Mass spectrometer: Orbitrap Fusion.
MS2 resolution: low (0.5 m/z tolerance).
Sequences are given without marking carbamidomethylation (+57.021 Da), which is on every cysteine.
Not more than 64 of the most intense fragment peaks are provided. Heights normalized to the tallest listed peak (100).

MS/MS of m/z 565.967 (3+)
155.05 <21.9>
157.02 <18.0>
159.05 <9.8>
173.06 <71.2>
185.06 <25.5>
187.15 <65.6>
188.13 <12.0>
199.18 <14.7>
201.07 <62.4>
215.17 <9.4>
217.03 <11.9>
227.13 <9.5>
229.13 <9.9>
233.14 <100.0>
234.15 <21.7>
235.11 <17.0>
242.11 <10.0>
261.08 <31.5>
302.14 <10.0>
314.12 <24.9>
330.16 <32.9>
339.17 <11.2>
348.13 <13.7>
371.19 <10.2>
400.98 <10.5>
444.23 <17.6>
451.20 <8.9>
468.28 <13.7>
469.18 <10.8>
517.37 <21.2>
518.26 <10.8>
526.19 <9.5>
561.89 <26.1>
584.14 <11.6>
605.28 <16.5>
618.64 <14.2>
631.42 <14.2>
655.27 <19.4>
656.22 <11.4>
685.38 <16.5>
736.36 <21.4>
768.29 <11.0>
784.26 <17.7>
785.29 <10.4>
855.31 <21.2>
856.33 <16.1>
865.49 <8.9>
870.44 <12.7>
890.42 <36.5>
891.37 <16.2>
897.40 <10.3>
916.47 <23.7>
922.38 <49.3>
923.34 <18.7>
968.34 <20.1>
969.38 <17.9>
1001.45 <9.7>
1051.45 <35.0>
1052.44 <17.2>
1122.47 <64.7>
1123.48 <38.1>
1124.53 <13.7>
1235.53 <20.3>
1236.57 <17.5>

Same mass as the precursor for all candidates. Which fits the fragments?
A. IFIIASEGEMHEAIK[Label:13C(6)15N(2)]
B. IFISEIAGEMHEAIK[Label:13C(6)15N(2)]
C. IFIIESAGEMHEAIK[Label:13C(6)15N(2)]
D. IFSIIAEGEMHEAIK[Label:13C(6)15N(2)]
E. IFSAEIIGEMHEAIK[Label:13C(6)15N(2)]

D, that is, IFSIIAEGEMHEAIK[Label:13C(6)15N(2)]. For the b and y ions, the match counts are 11 for A, 11 for B, 9 for C, 16 for D and 11 for E.

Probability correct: 0.99
Interpreted peaks:
ion	m/z
a2	233.14
y10	1122.47
y8	922.38
y10 isotope	1123.48
y9	1051.45
b3-H2O	330.16
b2	261.08
y10++	561.89
y1	155.05
y6	736.36
y9-H2O++	517.37
y11	1235.53
y8 isotope	923.34
y11 isotope	1236.57
y9 isotope	1052.44
y5	605.28
y4	468.28
b3	348.13
y3	339.17
y9++	526.19
y4-NH3	451.20
y7	865.49